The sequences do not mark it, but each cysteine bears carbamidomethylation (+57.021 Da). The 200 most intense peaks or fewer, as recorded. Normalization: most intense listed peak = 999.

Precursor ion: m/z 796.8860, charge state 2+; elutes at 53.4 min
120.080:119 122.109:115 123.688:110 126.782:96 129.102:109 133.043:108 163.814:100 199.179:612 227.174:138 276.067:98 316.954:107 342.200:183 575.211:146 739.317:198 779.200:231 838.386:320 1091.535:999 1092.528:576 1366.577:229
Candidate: IIDCPGVVFDSENK
Confidence: fairly confident
Modifications: only the fixed ones | Molecular formula: C69H109N17O24S | Intensity explained: 66% | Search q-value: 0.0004 | Order taken from the database: P5-V7, F9-K14
Ion assignments: 1091.535 (y10); 199.179 (a2); 838.386 (y7); 1366.577 (y12); 739.317 (y6); 342.200 (b3); 227.174 (b2); 120.080 (Imm-F); 129.102 (y1-H2O); 133.043 (Imm-C(cam))

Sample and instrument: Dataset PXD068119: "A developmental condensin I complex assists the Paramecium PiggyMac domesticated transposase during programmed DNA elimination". The sample comes from Paramecium tetraurelia. Proximity-labelled proteins separated in gel; plugs destained, reduced (DTT), alkylated (IAA), trypsin digested, ZipTip desalted; nano-LC C18 98-min gradient on Q Exactive Plus, positive mode, Top20 HCD DDA. Proteolysis: trypsin.